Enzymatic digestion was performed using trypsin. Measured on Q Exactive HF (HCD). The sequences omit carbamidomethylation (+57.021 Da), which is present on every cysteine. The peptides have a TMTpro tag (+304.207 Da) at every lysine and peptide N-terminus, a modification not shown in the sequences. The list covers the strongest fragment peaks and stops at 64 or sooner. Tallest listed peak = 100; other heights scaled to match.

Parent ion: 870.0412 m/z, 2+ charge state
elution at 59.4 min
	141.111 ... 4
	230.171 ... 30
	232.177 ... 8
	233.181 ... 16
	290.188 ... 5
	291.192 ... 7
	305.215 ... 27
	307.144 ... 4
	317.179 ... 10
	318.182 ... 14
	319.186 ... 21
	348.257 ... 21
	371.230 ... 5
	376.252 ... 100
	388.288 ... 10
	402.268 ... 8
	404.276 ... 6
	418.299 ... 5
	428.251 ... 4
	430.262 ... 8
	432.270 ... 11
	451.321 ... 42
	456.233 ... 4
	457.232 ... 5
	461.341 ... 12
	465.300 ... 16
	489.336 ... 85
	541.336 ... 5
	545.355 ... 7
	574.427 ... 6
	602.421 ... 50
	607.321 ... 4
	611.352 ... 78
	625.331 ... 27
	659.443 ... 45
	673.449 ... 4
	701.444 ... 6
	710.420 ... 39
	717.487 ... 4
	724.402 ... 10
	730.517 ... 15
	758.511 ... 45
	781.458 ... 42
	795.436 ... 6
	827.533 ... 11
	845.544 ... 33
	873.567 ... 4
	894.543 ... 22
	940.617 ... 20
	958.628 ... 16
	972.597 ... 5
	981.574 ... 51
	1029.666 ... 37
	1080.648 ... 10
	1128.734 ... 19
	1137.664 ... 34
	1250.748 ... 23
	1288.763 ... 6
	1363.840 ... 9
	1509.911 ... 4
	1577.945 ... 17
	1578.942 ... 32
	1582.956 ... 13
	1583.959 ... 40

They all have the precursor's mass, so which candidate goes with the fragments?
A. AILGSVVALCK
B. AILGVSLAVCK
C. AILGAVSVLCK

Candidate B: AILGVSLAVCK. How many b and y ions does each candidate match? 14 for A, 20 for B and 12 for C.

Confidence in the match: 0.99
Peaks accounted for: {"y1 +K": 451.321, "y2 +C": 611.352, "y3 +V": 710.420, "y4 +A": 781.458, "y5 +L": 894.543, "y6 +S": 981.574, "y7 +V": 1080.648, "y8 +G": 1137.664, "y9 +L": 1250.748, "y10 +I": 1363.840, "b1 +A": 376.252, "b2 +I": 489.336, "b3 +L": 602.421, "b4 +G": 659.443, "b5 +V": 758.511, "b6 +S": 845.544, "b7 +L": 958.628, "b8 +A": 1029.666, "b9 +V": 1128.734, "b10 +C": 1288.763, "b6-18": 827.533, "b7-18": 940.617, "a1": 348.257, "a2": 461.341, "a3": 574.427, "a5": 730.517, "internal VSLA": 371.230, "tag ion": 305.215}